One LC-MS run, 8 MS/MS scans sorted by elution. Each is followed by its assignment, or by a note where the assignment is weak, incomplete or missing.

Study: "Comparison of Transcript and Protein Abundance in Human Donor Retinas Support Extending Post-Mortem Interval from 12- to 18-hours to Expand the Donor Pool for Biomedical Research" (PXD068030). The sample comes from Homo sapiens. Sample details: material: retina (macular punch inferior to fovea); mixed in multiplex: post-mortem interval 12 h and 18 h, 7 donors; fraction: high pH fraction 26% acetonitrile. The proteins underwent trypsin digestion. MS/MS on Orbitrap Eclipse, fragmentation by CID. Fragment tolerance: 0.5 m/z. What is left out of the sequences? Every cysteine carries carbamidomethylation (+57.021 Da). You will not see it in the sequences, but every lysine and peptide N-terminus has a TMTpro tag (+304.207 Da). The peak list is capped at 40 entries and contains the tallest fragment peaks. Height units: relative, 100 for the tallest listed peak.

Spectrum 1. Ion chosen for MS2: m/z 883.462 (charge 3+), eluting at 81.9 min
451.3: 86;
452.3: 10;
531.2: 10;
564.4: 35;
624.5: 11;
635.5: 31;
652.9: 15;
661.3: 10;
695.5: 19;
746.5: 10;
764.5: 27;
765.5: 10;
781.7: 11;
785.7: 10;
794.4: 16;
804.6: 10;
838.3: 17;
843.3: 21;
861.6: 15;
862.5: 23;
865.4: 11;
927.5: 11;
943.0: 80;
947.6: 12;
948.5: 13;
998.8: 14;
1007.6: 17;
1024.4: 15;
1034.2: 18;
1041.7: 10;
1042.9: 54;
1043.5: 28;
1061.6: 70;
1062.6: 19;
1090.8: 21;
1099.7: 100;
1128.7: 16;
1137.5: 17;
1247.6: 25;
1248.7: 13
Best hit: ENITDAIWGSESNYEAIK
Confidence in the match: confident, 99%
Not ruled out: none in contention
Bonds covered: 12 of 17
Explained peaks:
451.3: 86 <y1>;
452.3: 10 <y1 13C>;
531.2: 10 <b2-NH3>;
564.4: 35 <y2>;
624.5: 11 <b8²⁺>;
635.5: 31 <y3>;
652.9: 15 <b9²⁺>;
661.3: 10 <b3>;
695.5: 19 <n/a>;
746.5: 10 <y4-H2O>;
764.5: 27 <y4>;
765.5: 10 <y4 13C>;
781.7: 11 <n/a>;
785.7: 10 <n/a>;
794.4: 16 <y11²⁺>;
804.6: 10 <b12²⁺>;
838.3: 17 <n/a>;
843.3: 21 <n/a>;
861.6: 15 <b13²⁺>;
862.5: 23 <n/a>;
865.4: 11 <n/a>;
927.5: 11 <y5>;
943.0: 80 <b14²⁺>;
947.6: 12 <n/a>;
948.5: 13 <b6>;
998.8: 14 <n/a>;
1007.6: 17 <b15²⁺>;
1024.4: 15 <n/a>;
1034.2: 18 <b16-H2O²⁺>;
1041.7: 10 <y6>;
1042.9: 54 <b16²⁺>;
1043.5: 28 <n/a>;
1061.6: 70 <b7>;
1062.6: 19 <b7 13C>;
1090.8: 21 <n/a>;
1099.7: 100 <b17²⁺>;
1128.7: 16 <y7>;
1137.5: 17 <n/a>;
1247.6: 25 <b8>;
1248.7: 13 <b8 13C>

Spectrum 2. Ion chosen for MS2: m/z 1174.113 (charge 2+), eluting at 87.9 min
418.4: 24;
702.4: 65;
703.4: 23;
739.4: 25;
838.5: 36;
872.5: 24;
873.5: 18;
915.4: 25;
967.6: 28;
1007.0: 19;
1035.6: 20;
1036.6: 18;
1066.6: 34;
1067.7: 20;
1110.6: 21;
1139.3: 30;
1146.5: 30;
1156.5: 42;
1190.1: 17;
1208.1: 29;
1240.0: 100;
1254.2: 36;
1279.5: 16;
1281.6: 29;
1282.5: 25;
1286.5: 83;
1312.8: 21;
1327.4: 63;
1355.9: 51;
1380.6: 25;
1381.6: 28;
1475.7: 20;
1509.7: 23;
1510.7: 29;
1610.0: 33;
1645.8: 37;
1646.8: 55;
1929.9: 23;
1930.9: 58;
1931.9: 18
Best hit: IGTYVEVDMYGLPTDTIR
Confidence in the match: fairly confident, 90%
Not ruled out: none in contention
Bonds covered: 8 of 17
Explained peaks:
418.4: 24 <b1>;
702.4: 65 <y6>;
703.4: 23 <y6 13C>;
739.4: 25 <b4>;
838.5: 36 <b5>;
872.5: 24 <y8>;
873.5: 18 <n/a>;
915.4: 25 <n/a>;
967.6: 28 <b6>;
1007.0: 19 <n/a>;
1035.6: 20 <y9>;
1036.6: 18 <n/a>;
1066.6: 34 <b7>;
1067.7: 20 <b7 13C>;
1110.6: 21 <n/a>;
1139.3: 30 <n/a>;
1146.5: 30 <n/a>;
1156.5: 42 <n/a>;
1190.1: 17 <n/a>;
1208.1: 29 <n/a>;
1240.0: 100 <n/a>;
1254.2: 36 <n/a>;
1279.5: 16 <n/a>;
1281.6: 29 <y11>;
1282.5: 25 <y11 13C>;
1286.5: 83 <n/a>;
1312.8: 21 <b9>;
1327.4: 63 <n/a>;
1355.9: 51 <n/a>;
1380.6: 25 <y12>;
1381.6: 28 <n/a>;
1475.7: 20 <b10>;
1509.7: 23 <y13>;
1510.7: 29 <n/a>;
1610.0: 33 <n/a>;
1645.8: 37 <b12>;
1646.8: 55 <n/a>;
1929.9: 23 <y17>;
1930.9: 58 <n/a>;
1931.9: 18 <n/a>

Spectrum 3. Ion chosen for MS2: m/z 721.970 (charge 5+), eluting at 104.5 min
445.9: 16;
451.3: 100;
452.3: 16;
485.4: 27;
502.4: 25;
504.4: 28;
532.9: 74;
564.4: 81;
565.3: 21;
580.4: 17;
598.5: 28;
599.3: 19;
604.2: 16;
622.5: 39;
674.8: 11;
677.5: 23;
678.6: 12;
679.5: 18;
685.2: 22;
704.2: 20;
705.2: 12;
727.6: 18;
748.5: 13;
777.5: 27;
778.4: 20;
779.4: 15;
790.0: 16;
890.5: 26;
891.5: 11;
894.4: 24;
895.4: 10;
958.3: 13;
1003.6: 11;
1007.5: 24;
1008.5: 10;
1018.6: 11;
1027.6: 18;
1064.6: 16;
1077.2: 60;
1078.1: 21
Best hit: TMLEDLGMDDEGDDDPVPLPNVNAAILK
Confidence in the match: fairly confident, 90%
Not ruled out: none in contention
Bonds covered: 10 of 27
Explained peaks:
445.9: 16 <n/a>;
451.3: 100 <y1>;
452.3: 16 <y1 13C>;
485.4: 27 <n/a>;
502.4: 25 <n/a>;
504.4: 28 <n/a>;
532.9: 74 <b7²⁺>;
564.4: 81 <y2>;
565.3: 21 <y2 13C>;
580.4: 17 <n/a>;
598.5: 28 <n/a>;
599.3: 19 <n/a>;
604.2: 16 <n/a>;
622.5: 39 <y9²⁺>;
674.8: 11 <n/a>;
677.5: 23 <y3>;
678.6: 12 <y3 13C>;
679.5: 18 <n/a>;
685.2: 22 <n/a>;
704.2: 20 <n/a>;
705.2: 12 <n/a>;
727.6: 18 <y11²⁺>;
748.5: 13 <y4>;
777.5: 27 <n/a>;
778.4: 20 <n/a>;
779.4: 15 <n/a>;
790.0: 16 <n/a>;
890.5: 26 <n/a>;
891.5: 11 <n/a>;
894.4: 24 <b5>;
895.4: 10 <b5 13C>;
958.3: 13 <n/a>;
1003.6: 11 <n/a>;
1007.5: 24 <b6>;
1008.5: 10 <b6 13C>;
1018.6: 11 <n/a>;
1027.6: 18 <b16²⁺>;
1064.6: 16 <b7>;
1077.2: 60 <b17²⁺>;
1078.1: 21 <n/a>

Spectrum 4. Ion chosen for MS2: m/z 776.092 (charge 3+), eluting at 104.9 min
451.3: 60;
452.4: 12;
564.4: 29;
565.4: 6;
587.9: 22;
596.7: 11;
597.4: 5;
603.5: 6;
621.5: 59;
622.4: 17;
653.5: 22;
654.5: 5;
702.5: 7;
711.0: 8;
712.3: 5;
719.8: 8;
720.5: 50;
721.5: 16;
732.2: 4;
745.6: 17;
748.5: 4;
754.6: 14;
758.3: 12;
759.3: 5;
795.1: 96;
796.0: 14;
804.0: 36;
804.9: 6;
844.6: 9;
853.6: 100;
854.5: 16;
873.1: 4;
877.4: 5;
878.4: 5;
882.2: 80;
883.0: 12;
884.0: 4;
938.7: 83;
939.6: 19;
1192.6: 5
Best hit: DDDNLDSLLDSVVGLK
Confidence in the match: fairly confident, 90%
Not ruled out: none in contention
Bonds covered: 9 of 15
Explained peaks:
451.3: 60 <y1>;
452.4: 12 <y1 13C>;
564.4: 29 <y2>;
565.4: 6 <y2 13C>;
587.9: 22 <b8-H2O²⁺>;
596.7: 11 <b8²⁺>;
597.4: 5 <n/a>;
603.5: 6 <y3-H2O>;
621.5: 59 <y3>;
622.4: 17 <y3 13C>;
653.5: 22 <b9²⁺>;
654.5: 5 <n/a>;
702.5: 7 <n/a>;
711.0: 8 <b10²⁺>;
712.3: 5 <n/a>;
719.8: 8 <n/a>;
720.5: 50 <y4>;
721.5: 16 <y4 13C>;
732.2: 4 <n/a>;
745.6: 17 <b11-H2O²⁺>;
748.5: 4 <n/a>;
754.6: 14 <b11²⁺>;
758.3: 12 <n/a>;
759.3: 5 <n/a>;
795.1: 96 <b12-H2O²⁺>;
796.0: 14 <n/a>;
804.0: 36 <b12²⁺>;
804.9: 6 <n/a>;
844.6: 9 <b13-H2O²⁺>;
853.6: 100 <b13²⁺>;
854.5: 16 <n/a>;
873.1: 4 <b14-H2O²⁺>;
877.4: 5 <b5>;
878.4: 5 <n/a>;
882.2: 80 <b14²⁺>;
883.0: 12 <n/a>;
884.0: 4 <n/a>;
938.7: 83 <b15²⁺>;
939.6: 19 <n/a>;
1192.6: 5 <b8>

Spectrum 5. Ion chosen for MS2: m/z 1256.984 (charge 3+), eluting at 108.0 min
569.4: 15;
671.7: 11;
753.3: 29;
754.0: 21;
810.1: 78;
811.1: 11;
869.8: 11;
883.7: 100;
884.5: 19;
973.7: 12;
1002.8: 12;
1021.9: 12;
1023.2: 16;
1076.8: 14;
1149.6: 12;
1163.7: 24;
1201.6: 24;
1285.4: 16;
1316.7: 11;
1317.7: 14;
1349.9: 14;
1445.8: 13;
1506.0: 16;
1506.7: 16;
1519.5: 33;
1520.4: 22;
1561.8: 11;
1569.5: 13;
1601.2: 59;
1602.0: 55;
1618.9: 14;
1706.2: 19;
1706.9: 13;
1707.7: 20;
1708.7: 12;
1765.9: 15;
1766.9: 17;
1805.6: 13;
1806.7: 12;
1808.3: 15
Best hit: DVDKEFYLFPTVFDENESLLLEDNIR
Confidence in the match: fairly confident, 90%
Not ruled out: none in contention
Bonds covered: 5 of 25
Explained peaks:
569.4: 15 <n/a>;
671.7: 11 <n/a>;
753.3: 29 <b7²⁺>;
754.0: 21 <n/a>;
810.1: 78 <b8²⁺>;
811.1: 11 <n/a>;
869.8: 11 <n/a>;
883.7: 100 <b9²⁺>;
884.5: 19 <n/a>;
973.7: 12 <n/a>;
1002.8: 12 <y17²⁺>;
1021.9: 12 <n/a>;
1023.2: 16 <n/a>;
1076.8: 14 <n/a>;
1149.6: 12 <n/a>;
1163.7: 24 <n/a>;
1201.6: 24 <y10>;
1285.4: 16 <n/a>;
1316.7: 11 <n/a>;
1317.7: 14 <n/a>;
1349.9: 14 <n/a>;
1445.8: 13 <n/a>;
1506.0: 16 <b20²⁺ or b7>;
1506.7: 16 <n/a>;
1519.5: 33 <n/a>;
1520.4: 22 <n/a>;
1561.8: 11 <n/a>;
1569.5: 13 <n/a>;
1601.2: 59 <n/a>;
1602.0: 55 <n/a>;
1618.9: 14 <b8>;
1706.2: 19 <n/a>;
1706.9: 13 <y14>;
1707.7: 20 <n/a>;
1708.7: 12 <n/a>;
1765.9: 15 <b9>;
1766.9: 17 <b9 13C>;
1805.6: 13 <n/a>;
1806.7: 12 <n/a>;
1808.3: 15 <n/a>

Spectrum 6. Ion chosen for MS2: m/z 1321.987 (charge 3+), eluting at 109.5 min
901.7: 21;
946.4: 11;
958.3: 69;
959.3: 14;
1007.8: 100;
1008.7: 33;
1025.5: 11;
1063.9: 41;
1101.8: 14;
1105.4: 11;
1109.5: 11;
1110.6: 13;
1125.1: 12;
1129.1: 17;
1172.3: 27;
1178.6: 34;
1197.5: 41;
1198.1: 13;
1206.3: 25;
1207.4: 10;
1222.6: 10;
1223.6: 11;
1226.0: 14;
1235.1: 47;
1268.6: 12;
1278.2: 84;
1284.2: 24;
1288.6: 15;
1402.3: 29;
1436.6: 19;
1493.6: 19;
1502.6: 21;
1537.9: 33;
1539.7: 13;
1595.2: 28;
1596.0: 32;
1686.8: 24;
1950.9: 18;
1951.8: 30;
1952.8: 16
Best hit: LEEAQAYLAAGQHDLVPHYYVESIADLTEGLED
Confidence in the match: fairly confident, 90%
Not ruled out: none in contention
Bonds covered: 11 of 32
Explained peaks:
901.7: 21 <b14²⁺>;
946.4: 11 <b6>;
958.3: 69 <b15²⁺>;
959.3: 14 <n/a>;
1007.8: 100 <b16²⁺>;
1008.7: 33 <n/a>;
1025.5: 11 <y18²⁺ or b25³⁺>;
1063.9: 41 <b26³⁺>;
1101.8: 14 <n/a>;
1105.4: 11 <n/a>;
1109.5: 11 <b7>;
1110.6: 13 <n/a>;
1125.1: 12 <b18²⁺>;
1129.1: 17 <n/a>;
1172.3: 27 <n/a>;
1178.6: 34 <n/a>;
1197.5: 41 <n/a>;
1198.1: 13 <n/a>;
1206.3: 25 <b19²⁺>;
1207.4: 10 <n/a>;
1222.6: 10 <b8>;
1223.6: 11 <n/a>;
1226.0: 14 <n/a>;
1235.1: 47 <b31³⁺>;
1268.6: 12 <n/a>;
1278.2: 84 <n/a>;
1284.2: 24 <n/a>;
1288.6: 15 <n/a>;
1402.3: 29 <n/a>;
1436.6: 19 <n/a>;
1493.6: 19 <n/a>;
1502.6: 21 <n/a>;
1537.9: 33 <n/a>;
1539.7: 13 <n/a>;
1595.2: 28 <b26²⁺>;
1596.0: 32 <n/a>;
1686.8: 24 <b13>;
1950.9: 18 <y17>;
1951.8: 30 <n/a>;
1952.8: 16 <n/a>

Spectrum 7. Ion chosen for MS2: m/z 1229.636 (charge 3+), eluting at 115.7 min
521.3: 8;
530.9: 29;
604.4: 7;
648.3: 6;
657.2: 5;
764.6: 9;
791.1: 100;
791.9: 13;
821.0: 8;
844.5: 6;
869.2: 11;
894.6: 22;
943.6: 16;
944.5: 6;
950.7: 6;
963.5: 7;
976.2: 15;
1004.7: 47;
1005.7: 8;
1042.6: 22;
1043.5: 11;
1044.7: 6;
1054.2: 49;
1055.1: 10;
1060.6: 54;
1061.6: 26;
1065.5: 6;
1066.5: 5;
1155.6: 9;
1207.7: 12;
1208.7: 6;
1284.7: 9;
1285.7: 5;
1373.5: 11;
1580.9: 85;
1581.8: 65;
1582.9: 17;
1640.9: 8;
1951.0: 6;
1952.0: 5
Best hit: DNNPVVVLENELM[Oxidation]YGVPFEFPPEAQSK
Confidence in the match: confident, 99%
Not ruled out: none in contention
Bonds covered: 15 of 26
Explained peaks:
521.3: 8 <y2-NH3>;
530.9: 29 <y7²⁺>;
604.4: 7 <y8²⁺>;
648.3: 6 <b3>;
657.2: 5 <n/a>;
764.6: 9 <b11²⁺>;
791.1: 100 <y11²⁺>;
791.9: 13 <n/a>;
821.0: 8 <b12²⁺>;
844.5: 6 <b5>;
869.2: 11 <y13²⁺>;
894.6: 22 <b13²⁺>;
943.6: 16 <b6>;
944.5: 6 <b6 13C>;
950.7: 6 <y14²⁺>;
963.5: 7 <y6>;
976.2: 15 <b14²⁺>;
1004.7: 47 <b15²⁺>;
1005.7: 8 <n/a>;
1042.6: 22 <b7>;
1043.5: 11 <n/a>;
1044.7: 6 <n/a>;
1054.2: 49 <b16²⁺>;
1055.1: 10 <n/a>;
1060.6: 54 <y7>;
1061.6: 26 <y7 13C>;
1065.5: 6 <n/a>;
1066.5: 5 <n/a>;
1155.6: 9 <b8>;
1207.7: 12 <y8>;
1208.7: 6 <y8 13C>;
1284.7: 9 <b9>;
1285.7: 5 <b9 13C>;
1373.5: 11 <n/a>;
1580.9: 85 <y11>;
1581.8: 65 <y11 13C>;
1582.9: 17 <n/a>;
1640.9: 8 <b12>;
1951.0: 6 <b14>;
1952.0: 5 <b14 13C>

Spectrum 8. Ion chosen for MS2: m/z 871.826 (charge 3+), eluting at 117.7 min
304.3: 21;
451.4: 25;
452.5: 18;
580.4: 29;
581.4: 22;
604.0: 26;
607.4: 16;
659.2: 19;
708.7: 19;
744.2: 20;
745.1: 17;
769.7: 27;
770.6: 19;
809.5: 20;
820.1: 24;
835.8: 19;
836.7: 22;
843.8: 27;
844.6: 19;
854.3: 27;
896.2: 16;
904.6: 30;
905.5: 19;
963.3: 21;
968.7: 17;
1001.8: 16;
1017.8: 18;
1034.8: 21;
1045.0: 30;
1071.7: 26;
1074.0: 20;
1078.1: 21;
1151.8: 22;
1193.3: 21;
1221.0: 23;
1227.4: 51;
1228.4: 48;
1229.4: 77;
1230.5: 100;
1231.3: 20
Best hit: MSKHTDAAEEVLLEK
Confidence in the match: tentative, 60%
Not ruled out: none in contention
Explained peaks:
304.3: 21 <n/a>;
451.4: 25 <y1>;
452.5: 18 <n/a>;
580.4: 29 <y2>;
581.4: 22 <n/a>;
604.0: 26 <n/a>;
607.4: 16 <n/a>;
659.2: 19 <n/a>;
708.7: 19 <n/a>;
744.2: 20 <n/a>;
745.1: 17 <n/a>;
769.7: 27 <n/a>;
770.6: 19 <n/a>;
809.5: 20 <n/a>;
820.1: 24 <n/a>;
835.8: 19 <n/a>;
836.7: 22 <n/a>;
843.8: 27 <n/a>;
844.6: 19 <n/a>;
854.3: 27 <n/a>;
896.2: 16 <n/a>;
904.6: 30 <b11²⁺>;
905.5: 19 <n/a>;
963.3: 21 <n/a>;
968.7: 17 <n/a>;
1001.8: 16 <n/a>;
1017.8: 18 <b13²⁺>;
1034.8: 21 <y6>;
1045.0: 30 <n/a>;
1071.7: 26 <n/a>;
1074.0: 20 <n/a>;
1078.1: 21 <n/a>;
1151.8: 22 <n/a>;
1193.3: 21 <n/a>;
1221.0: 23 <n/a>;
1227.4: 51 <n/a>;
1228.4: 48 <n/a>;
1229.4: 77 <n/a>;
1230.5: 100 <n/a>;
1231.3: 20 <n/a>